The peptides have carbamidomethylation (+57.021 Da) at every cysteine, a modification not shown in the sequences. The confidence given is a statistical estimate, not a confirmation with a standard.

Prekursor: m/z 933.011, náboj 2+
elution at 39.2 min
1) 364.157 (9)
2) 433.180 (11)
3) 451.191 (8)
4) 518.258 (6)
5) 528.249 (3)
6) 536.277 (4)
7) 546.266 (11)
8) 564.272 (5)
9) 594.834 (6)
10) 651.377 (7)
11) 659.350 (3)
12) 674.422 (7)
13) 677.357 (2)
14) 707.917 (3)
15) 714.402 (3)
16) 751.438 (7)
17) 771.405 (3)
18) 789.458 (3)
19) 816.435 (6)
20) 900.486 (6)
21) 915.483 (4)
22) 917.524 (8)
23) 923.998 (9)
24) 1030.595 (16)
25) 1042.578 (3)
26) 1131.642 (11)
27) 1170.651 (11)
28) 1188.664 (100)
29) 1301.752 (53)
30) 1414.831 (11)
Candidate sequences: {"SFESLLGTLQDKANTLK": 0.99}
PTMs: none
Precursor neutral mass: 1864.007 Da
Explained peaks: 364.157 b3 | 433.180 b4-H2O | 451.191 b4 | 536.277 a5 | 546.266 b5-H2O | 564.272 b5 | 594.834 y11^2 | 651.377 y12^2 | 659.350 b6-H2O | 674.422 y6 | 677.357 b6 | 707.917 y13^2 | 751.438 y14^2 | 789.458 y7 | 900.486 y8-NH3 | 917.524 y8 | 923.998 precursor-H2O^2 | 1030.595 y9 | 1131.642 y10 | 1170.651 y11-H2O | 1188.664 y11 | 1301.752 y12 | 1414.831 y13

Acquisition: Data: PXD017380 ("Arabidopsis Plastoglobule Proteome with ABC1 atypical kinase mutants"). Species sampled: Arabidopsis thaliana. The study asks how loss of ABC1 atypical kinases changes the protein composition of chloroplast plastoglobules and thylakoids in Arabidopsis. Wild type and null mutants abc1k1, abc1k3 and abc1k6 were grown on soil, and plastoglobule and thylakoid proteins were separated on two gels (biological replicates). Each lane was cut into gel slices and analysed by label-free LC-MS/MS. The sample: strain: Col-0; time: 2.5 weeks growth; medium: soil, 16 hour photoperiod. Protein cleavage by trypsin. Acquisition was done on Q Exactive.